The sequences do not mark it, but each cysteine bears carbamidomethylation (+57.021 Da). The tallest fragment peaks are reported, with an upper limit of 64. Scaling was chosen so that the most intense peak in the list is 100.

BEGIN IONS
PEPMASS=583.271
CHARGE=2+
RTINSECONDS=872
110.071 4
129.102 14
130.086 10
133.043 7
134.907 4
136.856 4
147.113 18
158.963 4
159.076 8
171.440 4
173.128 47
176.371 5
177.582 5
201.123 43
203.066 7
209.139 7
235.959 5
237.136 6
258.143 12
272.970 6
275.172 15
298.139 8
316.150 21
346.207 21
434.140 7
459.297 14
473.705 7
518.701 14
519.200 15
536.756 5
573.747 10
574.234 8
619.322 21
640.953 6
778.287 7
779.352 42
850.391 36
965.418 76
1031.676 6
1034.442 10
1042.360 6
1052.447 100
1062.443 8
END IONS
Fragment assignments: 129.102 y1-18, 130.086 y1-17, 133.043 imm(C(cam)), 147.113 y1, 173.128 a2, 201.123 b2, 203.066 int(SD), 258.143 y2-17, 275.172 y2, 298.139 b3-18, 316.150 b3, 346.207 y3, 459.297 y4, 619.322 y5, 779.352 y6, 850.391 y7, 965.418 y8, 1034.442 y9-18, 1052.447 y9
Match: ISDACCLAQK, probability 99%
PTMs: only the fixed ones | Elemental formula: C46H80N14O17S2 | Bond coverage: 9 of 9

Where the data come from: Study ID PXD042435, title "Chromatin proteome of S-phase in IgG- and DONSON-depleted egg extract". Origin (species): Xenopus laevis. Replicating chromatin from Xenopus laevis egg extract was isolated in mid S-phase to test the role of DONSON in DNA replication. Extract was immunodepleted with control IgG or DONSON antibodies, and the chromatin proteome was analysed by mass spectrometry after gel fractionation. Sample conditions: material: egg extract replicating chromatin; fraction: band 06. Proteolysis was carried out with trypsin. Instrument | Orbitrap Fusion Lumos.